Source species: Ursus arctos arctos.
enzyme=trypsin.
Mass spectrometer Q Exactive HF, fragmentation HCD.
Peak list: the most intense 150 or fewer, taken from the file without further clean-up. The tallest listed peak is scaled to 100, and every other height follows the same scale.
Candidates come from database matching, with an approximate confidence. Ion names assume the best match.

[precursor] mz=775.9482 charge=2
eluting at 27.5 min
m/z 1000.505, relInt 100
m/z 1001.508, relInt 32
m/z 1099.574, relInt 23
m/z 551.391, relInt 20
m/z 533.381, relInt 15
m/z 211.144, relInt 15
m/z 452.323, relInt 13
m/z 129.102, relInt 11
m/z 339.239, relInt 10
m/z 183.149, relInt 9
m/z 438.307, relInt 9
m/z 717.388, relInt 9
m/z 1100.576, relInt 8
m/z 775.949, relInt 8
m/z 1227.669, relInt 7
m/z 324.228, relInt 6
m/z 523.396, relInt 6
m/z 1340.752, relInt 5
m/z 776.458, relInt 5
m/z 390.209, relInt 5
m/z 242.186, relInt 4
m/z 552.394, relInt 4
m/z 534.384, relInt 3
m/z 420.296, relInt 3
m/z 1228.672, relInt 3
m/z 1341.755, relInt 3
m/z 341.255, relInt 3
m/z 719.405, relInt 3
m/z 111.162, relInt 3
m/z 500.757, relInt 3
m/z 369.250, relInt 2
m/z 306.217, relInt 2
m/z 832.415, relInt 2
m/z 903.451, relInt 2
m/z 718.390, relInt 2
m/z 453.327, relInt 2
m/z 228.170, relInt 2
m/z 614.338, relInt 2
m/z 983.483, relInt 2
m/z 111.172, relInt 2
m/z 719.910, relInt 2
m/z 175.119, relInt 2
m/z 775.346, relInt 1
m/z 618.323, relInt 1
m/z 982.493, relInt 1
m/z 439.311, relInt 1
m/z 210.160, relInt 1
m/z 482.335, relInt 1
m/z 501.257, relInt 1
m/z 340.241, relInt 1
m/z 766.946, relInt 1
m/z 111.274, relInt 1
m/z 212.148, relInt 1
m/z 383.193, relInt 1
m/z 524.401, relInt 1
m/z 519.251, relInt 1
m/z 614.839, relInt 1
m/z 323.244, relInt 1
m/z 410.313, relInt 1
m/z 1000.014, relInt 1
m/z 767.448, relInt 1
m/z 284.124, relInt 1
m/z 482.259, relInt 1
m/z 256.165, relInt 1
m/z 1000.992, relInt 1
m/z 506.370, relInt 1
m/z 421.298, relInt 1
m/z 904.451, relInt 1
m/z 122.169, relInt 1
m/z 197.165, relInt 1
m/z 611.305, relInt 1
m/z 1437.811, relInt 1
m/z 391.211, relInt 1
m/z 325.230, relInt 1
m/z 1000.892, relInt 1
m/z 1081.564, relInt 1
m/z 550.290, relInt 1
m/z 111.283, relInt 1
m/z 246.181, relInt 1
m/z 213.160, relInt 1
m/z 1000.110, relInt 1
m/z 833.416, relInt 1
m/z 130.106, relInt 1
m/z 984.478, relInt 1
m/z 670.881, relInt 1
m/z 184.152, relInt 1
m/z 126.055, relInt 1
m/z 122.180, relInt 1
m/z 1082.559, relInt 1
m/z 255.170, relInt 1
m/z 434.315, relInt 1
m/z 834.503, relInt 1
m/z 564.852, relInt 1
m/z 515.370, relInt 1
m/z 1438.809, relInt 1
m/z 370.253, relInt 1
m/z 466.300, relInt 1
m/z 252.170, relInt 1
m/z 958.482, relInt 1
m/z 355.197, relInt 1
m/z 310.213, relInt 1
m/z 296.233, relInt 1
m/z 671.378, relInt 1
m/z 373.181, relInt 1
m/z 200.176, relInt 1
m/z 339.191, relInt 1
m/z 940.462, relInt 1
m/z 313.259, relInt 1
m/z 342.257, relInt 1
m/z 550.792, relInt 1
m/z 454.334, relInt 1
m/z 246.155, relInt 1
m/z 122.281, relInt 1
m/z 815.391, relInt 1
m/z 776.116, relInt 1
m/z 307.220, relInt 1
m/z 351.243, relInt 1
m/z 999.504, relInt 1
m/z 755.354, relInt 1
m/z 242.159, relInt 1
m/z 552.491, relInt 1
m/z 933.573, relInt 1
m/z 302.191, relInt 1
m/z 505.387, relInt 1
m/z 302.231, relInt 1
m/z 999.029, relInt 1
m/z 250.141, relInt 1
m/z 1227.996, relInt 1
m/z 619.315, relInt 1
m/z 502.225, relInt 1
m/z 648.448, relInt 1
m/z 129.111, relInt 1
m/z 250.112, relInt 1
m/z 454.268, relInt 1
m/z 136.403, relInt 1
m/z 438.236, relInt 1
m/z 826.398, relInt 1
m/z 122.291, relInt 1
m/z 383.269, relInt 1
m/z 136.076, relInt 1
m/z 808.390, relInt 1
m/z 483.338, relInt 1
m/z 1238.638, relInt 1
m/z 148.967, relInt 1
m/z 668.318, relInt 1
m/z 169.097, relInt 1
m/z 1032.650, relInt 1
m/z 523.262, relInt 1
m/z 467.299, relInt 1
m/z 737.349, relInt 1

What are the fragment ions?
y1 +R 175.119
y2 +A 246.155
y4 +GS 390.209
y5 +E 519.251
y6 +V 618.323
y7 +V 717.388
y8 +D 832.415
y9 +A 903.451
y10 +P 1000.505
y10^2 500.757
y11 +V 1099.574
y11^2 550.290
y12 +K 1227.669
y12^2 614.338
y13 +L 1340.752
y13^2 670.881
y14 +P 1437.811
y14^2 719.405
b2 +LP 211.144
b3 +L 324.228
b4 +K 452.323
b5 +V 551.391
b6 +P 648.448
b8 +AD 834.503
b9 +V 933.573
b10 +V 1032.650
y4-NH3 373.181
y5-NH3 502.225
y8-NH3 815.391
y10-H2O 982.493
y10-NH3 983.483
y11-H2O 1081.564
b3-H2O 306.217
b4-H2O 434.315
b5-H2O 533.381
a2 183.149
a3 296.233
a5 523.396
parent-H2O^2 766.946
parent^2 775.949
int(PA) 169.097
int(KV-CO) 200.176
int(KV) 228.170
int(LK) 242.186
int(PAD) 284.124
int(PLK) 339.239
int(LKV) 341.255
int(VPAD) 383.193
int(PLKV) 438.307
int(PADVV) 482.259
int(PADVVE) 611.305
a2+i 184.152
b2+i 212.148
b3-H2O+i 307.220
b3+i 325.230
int(PLK)+i 340.241
int(LKV)+i 342.257
y4+i 391.211
int(PLKV)+i 439.311
b4+i 453.327
b4+2i 454.334
y10^2+i 501.257
a5+i 524.401
b5-H2O+i 534.384
y11^2+i 550.792
b5+i 552.394
y12^2+i 614.839
y13^2+i 671.378
y7+i 718.390
y14^2+i 719.910
parent-H2O^2+i 767.448
y8+i 833.416
y9+i 904.451
y10-NH3+i 984.478
y10+i 1001.508
y11-H2O+i 1082.559
y11+i 1100.576
y12+i 1228.672
y13+i 1341.755
y14+i 1438.809

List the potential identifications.
LPLKVPADVVEGSAR, almost certain, 99%